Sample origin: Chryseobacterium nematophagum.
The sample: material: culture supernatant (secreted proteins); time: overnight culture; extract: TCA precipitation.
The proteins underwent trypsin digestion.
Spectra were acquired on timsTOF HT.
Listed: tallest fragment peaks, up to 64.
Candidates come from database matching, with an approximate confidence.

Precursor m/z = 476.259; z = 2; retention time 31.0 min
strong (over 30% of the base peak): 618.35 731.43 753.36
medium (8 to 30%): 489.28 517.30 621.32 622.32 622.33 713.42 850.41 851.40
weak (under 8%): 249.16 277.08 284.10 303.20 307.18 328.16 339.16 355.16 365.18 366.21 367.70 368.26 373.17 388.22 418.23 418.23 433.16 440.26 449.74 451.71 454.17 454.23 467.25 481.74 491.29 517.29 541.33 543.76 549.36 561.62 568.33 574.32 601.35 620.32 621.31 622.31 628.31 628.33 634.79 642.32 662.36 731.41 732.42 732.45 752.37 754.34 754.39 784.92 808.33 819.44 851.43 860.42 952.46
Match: GYLTVDGVK
Est. probability: 99%
Runners-up: none in contention
Theoretical neutral mass: 950.5073 Da | Intensity explained: 41% | Cleavages seen: 5 of 8 | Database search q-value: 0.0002 | Neutral mass: 950.503 Da | Order taken from the database: G1-Y2, G7-K9
Peak annotations: y3 at 303.20; y7++ at 366.21; internal TVDG at 373.17; y4 at 418.23; p-H2O++ at 467.25; y5 at 517.30; y6 at 618.35; y7-H2O at 713.42; y7 at 731.43